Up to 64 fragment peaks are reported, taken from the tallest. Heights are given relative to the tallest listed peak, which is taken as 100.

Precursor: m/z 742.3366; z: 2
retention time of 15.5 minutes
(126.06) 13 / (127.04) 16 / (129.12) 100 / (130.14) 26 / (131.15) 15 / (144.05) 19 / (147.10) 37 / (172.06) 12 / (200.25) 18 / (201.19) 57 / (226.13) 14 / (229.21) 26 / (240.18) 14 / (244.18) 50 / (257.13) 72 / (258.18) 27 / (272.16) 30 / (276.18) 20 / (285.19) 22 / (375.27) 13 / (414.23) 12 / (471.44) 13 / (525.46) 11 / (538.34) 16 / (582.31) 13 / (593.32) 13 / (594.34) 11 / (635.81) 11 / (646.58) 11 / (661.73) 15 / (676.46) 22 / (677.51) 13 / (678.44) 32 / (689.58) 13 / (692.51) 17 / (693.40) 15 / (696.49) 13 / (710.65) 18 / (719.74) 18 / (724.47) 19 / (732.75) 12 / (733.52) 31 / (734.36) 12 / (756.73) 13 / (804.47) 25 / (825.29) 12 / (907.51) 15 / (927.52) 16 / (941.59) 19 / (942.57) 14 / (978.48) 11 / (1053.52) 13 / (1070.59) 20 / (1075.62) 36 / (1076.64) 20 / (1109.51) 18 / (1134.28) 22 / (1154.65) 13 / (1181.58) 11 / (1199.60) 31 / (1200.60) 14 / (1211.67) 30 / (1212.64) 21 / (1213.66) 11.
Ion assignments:
y_1 +K 147.10
y_2 +E 276.18
y_3 +V 375.27
y_7 804.47
y_8 +H 941.59
y_8(2+) 471.44
y_9 +E 1070.59
y_10 +E 1199.60
b_1 +(cam)-N 172.06
b_2 +I 285.19
b_3 +E 414.23
b_9 1109.51
y_1-H2O 129.12
y_9-NH3 1053.52
y_10-H2O 1181.58
b_4-H2O 525.46
a_1 144.05
a_2 257.13
y_8+i 942.57
y_10+i 1200.60
Candidate sequences:
1. (cam)-NIEEHANEDVEK 90%
Modifications: carbamidomethylation on the N-terminus; Calculated monoisotopic mass: 1482.6587 Da; Mass error: -0.0 ppm; Explained intensity: 37%; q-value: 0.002; Protein match: Ras-related protein Rab-10 (A0A913XR21); Protein positions: 106-117; Order taken from the database: A6-D9

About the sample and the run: Sampled organism(s): Exaiptasia diaphana. The sample: material: host tissue fraction (symbionts removed). The digest was prepared with trypsin. Fragment spectra were generated by HCD and measured on Orbitrap Fusion Lumos. Fragment m/z values are accurate only to about 0.5.